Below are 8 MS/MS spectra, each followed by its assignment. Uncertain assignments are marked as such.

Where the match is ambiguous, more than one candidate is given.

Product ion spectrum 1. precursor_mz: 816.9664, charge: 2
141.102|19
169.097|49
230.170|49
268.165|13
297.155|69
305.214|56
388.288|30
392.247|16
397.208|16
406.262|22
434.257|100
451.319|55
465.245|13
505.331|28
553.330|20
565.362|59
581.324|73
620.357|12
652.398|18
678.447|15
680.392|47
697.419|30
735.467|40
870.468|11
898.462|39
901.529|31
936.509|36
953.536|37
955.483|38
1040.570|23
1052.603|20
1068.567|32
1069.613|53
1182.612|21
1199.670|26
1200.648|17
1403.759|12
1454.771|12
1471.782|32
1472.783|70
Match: [+304.2071]-EFVW[+31.9898]GLNK[+304.2071], 0.90
Error: +0.9 ppm
Interpreted peaks:
  451.319 y1
  565.362 y2
  678.447 y3
  735.467 y4
  953.536 y5
  1052.603 y6
  1199.670 y7
  434.257 b1
  581.324 b2
  680.392 b3
  898.462 b4
  955.483 b5
  1068.567 b6
  1182.612 b7
  936.509 y5-NH3
  406.262 a1
  553.330 a2
  652.398 a3
  870.468 a4
  1040.570 a6
  305.214 tag ion

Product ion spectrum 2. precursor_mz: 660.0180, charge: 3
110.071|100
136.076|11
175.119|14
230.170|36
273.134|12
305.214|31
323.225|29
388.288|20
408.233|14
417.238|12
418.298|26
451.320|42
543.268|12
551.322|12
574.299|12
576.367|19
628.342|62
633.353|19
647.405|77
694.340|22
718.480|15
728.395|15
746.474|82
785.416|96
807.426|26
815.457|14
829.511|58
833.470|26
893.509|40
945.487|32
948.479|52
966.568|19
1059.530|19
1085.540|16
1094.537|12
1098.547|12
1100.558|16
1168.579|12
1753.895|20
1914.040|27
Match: [+304.2071]-LTGAVM[+15.9949]HYGNM[+31.9898]K[+304.2071], 0.90
Error: +0.6 ppm
Interpreted peaks:
  451.320 y1
  728.395 y3
  785.416 y4
  948.479 y5
  1085.540 y6
  543.268 y6(2+)
  418.298 b1
  576.367 b3
  647.405 b4
  746.474 b5
  893.509 b6
  1168.579 y7-CH4SO
  829.511 b6-CH4SO
  966.568 b7-CH4SO
  718.480 a5
  110.071 imm H
  136.076 imm Y
  305.214 tag ion

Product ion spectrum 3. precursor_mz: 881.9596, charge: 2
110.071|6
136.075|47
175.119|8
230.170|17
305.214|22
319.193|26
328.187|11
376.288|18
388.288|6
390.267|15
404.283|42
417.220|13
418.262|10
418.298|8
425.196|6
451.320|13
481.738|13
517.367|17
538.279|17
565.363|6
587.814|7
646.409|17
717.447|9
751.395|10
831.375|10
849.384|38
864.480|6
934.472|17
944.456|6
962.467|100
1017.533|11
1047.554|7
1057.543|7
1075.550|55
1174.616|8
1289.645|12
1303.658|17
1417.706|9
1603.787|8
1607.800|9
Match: [+304.2071]-VW[+31.9898]ELGGC[+45.9877]ANK[+304.2071], 0.40
Interpreted peaks:
  451.320 y1
  565.363 y2
  404.283 b1
  751.395 b3
  864.480 b4
  376.288 a1
  305.214 tag ion

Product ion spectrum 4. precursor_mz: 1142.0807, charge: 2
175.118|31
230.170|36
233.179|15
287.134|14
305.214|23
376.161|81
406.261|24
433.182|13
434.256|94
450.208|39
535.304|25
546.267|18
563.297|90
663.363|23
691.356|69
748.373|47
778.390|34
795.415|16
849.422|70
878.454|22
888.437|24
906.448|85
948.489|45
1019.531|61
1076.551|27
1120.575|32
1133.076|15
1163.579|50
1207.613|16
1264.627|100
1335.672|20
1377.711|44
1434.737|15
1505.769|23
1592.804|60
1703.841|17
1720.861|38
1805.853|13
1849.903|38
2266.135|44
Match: [+304.2071]-EEQSQITSQVTGQIGW[+31.9898]R, 0.90
Error: +0.2 ppm
Interpreted peaks:
  175.118 y1
  450.208 y3
  748.373 y6
  849.422 y7
  948.489 y8
  1076.551 y9
  1163.579 y10
  1264.627 y11
  1377.711 y12
  1505.769 y13
  1849.903 y16
  434.256 b1
  563.297 b2
  691.356 b3
  778.390 b4
  906.448 b5
  1019.531 b6
  1120.575 b7
  1207.613 b8
  1335.672 b9
  1434.737 b10
  1592.804 b12
  1720.861 b13
  376.161 y2-NH3
  433.182 y3-NH3
  546.267 y4-NH3
  888.437 b5-H2O
  1703.841 b13-NH3
  406.261 a1
  535.304 a2
  663.363 a3
  878.454 a5
  1133.076 precursor-H2O(2+)
  287.134 int(TGQ)
  305.214 tag ion

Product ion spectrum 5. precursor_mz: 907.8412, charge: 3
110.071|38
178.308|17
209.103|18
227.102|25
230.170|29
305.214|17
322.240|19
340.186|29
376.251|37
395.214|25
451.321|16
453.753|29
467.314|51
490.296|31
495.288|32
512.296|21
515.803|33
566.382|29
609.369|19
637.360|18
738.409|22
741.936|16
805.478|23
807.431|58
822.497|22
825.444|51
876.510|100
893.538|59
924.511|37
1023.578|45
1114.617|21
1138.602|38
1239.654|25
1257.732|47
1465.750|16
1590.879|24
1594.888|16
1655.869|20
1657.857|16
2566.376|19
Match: not identified

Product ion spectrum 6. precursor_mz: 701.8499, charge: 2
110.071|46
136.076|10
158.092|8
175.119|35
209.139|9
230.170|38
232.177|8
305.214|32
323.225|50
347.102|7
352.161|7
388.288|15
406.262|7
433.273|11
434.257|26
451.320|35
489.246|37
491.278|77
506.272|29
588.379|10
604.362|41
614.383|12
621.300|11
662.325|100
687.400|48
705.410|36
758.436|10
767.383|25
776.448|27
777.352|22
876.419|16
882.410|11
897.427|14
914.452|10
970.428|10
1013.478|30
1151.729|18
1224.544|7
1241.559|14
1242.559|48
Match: [+304.2071]-QGYEDW[+31.9898]LR, 0.85
Error: +0.2 ppm
Interpreted peaks:
  175.119 y1
  506.272 y3
  621.300 y4
  970.428 y7
  433.273 b1
  897.427 b5
  158.092 y1-NH3
  489.246 y3-NH3
  136.076 imm Y
  305.214 tag ion

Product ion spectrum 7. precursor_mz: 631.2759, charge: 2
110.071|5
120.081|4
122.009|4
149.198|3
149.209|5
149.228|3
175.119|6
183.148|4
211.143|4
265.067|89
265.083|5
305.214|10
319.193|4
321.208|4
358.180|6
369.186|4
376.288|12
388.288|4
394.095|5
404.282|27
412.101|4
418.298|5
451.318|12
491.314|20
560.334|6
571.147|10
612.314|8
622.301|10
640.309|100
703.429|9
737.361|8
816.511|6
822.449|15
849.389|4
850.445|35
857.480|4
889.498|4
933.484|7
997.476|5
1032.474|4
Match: [+304.2071]-VSC[+45.9877]PIM[+15.9949]PC[+45.9877], 0.85
Interpreted peaks:
  265.067 y2
  412.101 y3
  404.282 b1
  491.314 b2
  640.309 b3
  737.361 b4
  850.445 b5
  997.476 b6
  622.301 b3-H2O
  933.484 b6-CH4SO
  376.288 a1
  612.314 a3
  822.449 a5
  183.148 int(PI-CO)
  211.143 int(PI)
  358.180 int(PIM[+15.9949])
  305.214 tag ion

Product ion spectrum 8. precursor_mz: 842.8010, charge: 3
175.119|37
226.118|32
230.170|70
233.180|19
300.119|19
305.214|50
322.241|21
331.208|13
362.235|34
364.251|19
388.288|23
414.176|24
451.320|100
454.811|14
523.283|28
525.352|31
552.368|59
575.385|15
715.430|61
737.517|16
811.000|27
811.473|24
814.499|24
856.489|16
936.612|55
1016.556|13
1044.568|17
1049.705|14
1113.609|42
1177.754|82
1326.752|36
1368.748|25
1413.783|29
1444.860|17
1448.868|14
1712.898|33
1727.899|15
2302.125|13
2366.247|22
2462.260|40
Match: [+304.2071]-K[+304.2071]AGALQC[+45.9877]SPSDVYTK[+304.2071], 0.90
Interpreted peaks:
  451.320 y1
  552.368 y2
  715.430 y3
  814.499 y4
  1016.556 y6
  1113.609 y7
  737.517 b1
  936.612 b4
  1049.705 b5
  525.352 b5(2+)
  1177.754 b6
  1326.752 b7
  1413.783 b8
  1712.898 b11
  300.119 int(PSD)
  305.214 tag ion

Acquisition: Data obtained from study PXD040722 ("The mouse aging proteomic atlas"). The biological material was derived from Mus musculus. Digest: trypsin. Acquisition was done on Orbitrap Fusion Lumos.